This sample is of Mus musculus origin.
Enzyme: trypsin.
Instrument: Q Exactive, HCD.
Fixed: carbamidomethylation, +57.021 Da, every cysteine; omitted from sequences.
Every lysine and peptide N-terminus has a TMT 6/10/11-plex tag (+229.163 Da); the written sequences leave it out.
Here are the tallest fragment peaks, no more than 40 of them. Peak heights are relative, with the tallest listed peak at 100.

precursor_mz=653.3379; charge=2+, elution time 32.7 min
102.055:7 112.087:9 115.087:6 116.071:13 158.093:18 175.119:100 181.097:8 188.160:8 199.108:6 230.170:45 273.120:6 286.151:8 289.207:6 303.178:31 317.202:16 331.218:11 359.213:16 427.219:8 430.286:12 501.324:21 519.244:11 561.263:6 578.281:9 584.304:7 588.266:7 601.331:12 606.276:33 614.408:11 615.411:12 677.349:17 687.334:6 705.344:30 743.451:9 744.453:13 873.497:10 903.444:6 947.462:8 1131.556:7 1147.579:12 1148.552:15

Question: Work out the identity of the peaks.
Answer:
ion	m/z
y1 +R	175.119
y5	601.331
y8 +CSV	947.462
b1 +E	359.213
b2 +C	519.244
b3 +S	606.276
b4 +V	705.344
b6 +PT	903.444
b8 +LD	1131.556
y1-NH3	158.093
y2-NH3	273.120
y5-NH3	584.304
b3-H2O	588.266
b4-H2O	687.334
a1	331.218
a3	578.281
a4	677.349
internal-PT-H2O	181.097
internal-PT	199.108
internal-PTLD	427.219
imm E	102.055
imm R-NH3	112.087
whole tag	230.170

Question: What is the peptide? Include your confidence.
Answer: ECSVPTLDR
Confidence: 99%
Probable co-eluting peptide: SLALEEEQR (2+, m/z 652.36): y2 303.178, b2 430.286, b3 501.324, y4 561.263, b4 614.408, b5 743.451